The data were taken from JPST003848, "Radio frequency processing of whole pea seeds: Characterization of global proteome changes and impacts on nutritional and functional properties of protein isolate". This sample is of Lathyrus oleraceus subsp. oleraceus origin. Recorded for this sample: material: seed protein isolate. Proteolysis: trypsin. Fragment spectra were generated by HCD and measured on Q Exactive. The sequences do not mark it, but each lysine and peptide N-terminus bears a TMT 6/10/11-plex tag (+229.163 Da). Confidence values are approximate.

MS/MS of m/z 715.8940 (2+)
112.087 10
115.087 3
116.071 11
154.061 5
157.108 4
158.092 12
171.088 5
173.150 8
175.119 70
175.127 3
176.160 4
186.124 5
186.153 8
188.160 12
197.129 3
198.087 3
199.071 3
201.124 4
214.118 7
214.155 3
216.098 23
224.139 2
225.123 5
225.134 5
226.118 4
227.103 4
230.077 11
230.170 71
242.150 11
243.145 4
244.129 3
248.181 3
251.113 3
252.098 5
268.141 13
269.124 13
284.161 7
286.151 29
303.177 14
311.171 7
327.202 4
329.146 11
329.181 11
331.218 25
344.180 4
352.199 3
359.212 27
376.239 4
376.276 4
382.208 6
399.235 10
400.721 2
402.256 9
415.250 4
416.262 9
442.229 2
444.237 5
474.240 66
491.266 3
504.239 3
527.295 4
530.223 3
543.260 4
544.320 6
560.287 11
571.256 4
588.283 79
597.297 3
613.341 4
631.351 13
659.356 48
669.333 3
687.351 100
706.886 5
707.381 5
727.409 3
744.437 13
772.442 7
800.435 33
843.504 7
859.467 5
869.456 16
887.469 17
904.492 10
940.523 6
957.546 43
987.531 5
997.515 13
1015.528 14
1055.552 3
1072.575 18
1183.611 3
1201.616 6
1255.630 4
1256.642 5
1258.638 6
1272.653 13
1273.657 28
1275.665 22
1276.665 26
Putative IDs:
1. EDNVISQIQR (firm, 99%)
Modified residues: only the fixed ones | Theoretical neutral mass: 1429.7728 Da | Bond coverage: 9 of 9 | Neutral mass: 1429.773 Da
Fragment annotation:
b4	687.35
b3	588.28
tag ion	230.17
y1	175.12
b2	474.24
a4	659.36
y8	957.55
b5	800.44
y2-NH3	286.15
b1	359.21
a1	331.22
int SQ	216.10
y9	1072.58
b6	887.47
b6-H2O	869.46
b7	1015.53
y2	303.18
y6	744.44
b7-H2O	997.52
y5	631.35
y1-NH3	158.09
a3	560.29
int DN	230.08
int ISQ	329.18
int DNV	329.15
int QI	242.15
immonium R-NH3	112.09
y3-NH3	399.24
y3	416.26
y7	843.50
int ISQ-H2O	311.17
a5	772.44
int NV	214.12
y4	544.32
y8-NH3	940.52
precursor-NH3++	707.38
precursor-H2O++	706.89
a7	987.53
a6	859.47
int NV-CO	186.12
y4-NH3	527.30
int IS	201.12
int NVI	327.20
y1-H2O	157.11
b3-NH3	571.26
y5-H2O	613.34
int QI-CO	214.16
y9-NH3	1055.55
int SQ-H2O	198.09
y6-NH3	727.41
int DNVI	442.23